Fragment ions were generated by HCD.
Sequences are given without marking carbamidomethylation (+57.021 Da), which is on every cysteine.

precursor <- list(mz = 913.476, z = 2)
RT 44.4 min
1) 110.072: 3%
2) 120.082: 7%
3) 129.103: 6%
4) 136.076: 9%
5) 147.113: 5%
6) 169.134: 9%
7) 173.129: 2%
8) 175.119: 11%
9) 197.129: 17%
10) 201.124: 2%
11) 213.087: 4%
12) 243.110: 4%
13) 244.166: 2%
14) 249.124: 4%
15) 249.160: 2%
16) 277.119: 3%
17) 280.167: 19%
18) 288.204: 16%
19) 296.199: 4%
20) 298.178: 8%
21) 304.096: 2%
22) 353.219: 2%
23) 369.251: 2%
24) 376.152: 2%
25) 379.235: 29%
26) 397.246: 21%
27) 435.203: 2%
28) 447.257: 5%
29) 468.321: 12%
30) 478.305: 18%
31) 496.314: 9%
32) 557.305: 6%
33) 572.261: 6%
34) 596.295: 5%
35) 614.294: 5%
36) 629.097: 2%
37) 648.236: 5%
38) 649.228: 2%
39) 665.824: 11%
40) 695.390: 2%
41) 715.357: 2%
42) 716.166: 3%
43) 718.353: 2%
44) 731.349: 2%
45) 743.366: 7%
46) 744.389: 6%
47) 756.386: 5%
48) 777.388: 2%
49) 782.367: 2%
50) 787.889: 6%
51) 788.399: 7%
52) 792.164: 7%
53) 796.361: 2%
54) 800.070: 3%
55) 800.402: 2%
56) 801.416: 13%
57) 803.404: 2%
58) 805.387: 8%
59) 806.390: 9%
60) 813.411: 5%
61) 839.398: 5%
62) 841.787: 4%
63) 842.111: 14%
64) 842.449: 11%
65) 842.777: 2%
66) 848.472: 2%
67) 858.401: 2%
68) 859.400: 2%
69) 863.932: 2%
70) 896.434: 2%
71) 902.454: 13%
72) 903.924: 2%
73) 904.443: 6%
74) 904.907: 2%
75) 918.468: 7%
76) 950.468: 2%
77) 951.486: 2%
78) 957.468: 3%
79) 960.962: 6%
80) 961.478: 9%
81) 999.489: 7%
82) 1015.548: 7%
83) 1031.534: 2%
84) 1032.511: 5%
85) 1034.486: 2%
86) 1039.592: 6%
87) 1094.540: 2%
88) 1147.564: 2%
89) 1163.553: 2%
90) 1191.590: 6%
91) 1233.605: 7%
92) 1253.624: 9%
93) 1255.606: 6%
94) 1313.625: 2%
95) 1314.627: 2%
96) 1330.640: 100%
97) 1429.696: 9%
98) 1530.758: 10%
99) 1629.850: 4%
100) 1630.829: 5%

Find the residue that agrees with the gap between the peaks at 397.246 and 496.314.
Difference 99.068, in line with valine (V) (residue mass 99.068).

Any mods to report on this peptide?
Nope.

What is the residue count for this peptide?
Number of residues: 15.

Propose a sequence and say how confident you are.
VPVTVPAYWQIHMER
Estimated probability: 0.99

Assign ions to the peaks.
110.072,imm H
136.076,imm Y
169.134,a2
173.129,int VT-28
175.119,y1
197.129,b2
201.124,int VT
280.167,int PVT-18
296.199,b3
298.178,int PVT
369.251,a4
379.235,b4-18
397.246,b4
435.203,y3
468.321,a5
478.305,b5-18
496.314,b5
572.261,y4
665.824,y10^2+
715.357,y11^2+
813.411,y6
999.489,y7
1313.625,y10-17
1314.627,y10-17 M+1
1330.640,y10
1429.696,y11
1530.758,y12

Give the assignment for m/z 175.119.
At m/z 175.119 the ion is y1, which denotes the last residue (R), charge 1+.

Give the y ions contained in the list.
y1, y3, y4, y6, y7, y10, y11 and y12.

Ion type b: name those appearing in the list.
b2, b3, b4 and b5.